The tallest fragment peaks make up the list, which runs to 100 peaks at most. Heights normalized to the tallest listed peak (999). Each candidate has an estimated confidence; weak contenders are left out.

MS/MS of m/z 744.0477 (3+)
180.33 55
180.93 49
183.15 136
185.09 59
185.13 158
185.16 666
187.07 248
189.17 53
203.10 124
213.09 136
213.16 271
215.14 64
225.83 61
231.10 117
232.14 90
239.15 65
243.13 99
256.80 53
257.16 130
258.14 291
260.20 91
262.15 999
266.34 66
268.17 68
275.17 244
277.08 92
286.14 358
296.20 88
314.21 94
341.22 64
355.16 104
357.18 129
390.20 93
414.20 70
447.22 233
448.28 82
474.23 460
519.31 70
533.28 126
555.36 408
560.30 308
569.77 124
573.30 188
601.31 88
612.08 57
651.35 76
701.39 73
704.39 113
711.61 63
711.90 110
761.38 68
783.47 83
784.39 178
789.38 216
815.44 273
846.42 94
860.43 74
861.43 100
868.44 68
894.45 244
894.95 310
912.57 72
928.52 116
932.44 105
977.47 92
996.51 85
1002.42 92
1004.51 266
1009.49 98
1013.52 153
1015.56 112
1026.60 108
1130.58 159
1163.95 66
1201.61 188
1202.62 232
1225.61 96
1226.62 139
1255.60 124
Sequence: IVTEPLGGAHHNPEQMASTLK
Estimated probability: 0.90
PTMs: none; Calculated mass: 2229.1212 Da; Precursor error: +0.0 ppm; Bond coverage: 9 of 20; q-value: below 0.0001; Source protein: Acetyl-coenzyme A carboxylase carboxyl transferase subunit alpha (accA, Q8KG09); Protein positions: 279-299; Taxon: Chlorobaculum tepidum; Measured neutral mass: 2229.121 Da
Peak identities: y2 at 260.20, y4 at 448.28, y5 at 519.31, y9 at 1004.51, y11 at 1255.60, y15 2+ at 789.38, y17 2+ at 894.45, y19 2+ at 1009.49, b2 at 213.16, b3 at 314.21, b12 at 1226.62, y7-NH3 at 761.38, b3-H2O at 296.20, b19-NH3 2+ at 977.47, a2 at 185.16, PLG internal at 268.17, PEQ internal at 355.16, PLGGAH internal at 533.28, y17 2+ iso1 at 894.95

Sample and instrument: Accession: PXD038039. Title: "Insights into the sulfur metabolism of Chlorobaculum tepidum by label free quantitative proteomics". The sample originates from Chlorobaculum tepidum TLS. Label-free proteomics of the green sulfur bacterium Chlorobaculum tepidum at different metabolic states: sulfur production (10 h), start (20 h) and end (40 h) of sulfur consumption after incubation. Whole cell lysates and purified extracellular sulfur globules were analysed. Proteins were proteolysed with trypsin. Fragment ions were generated by HCD.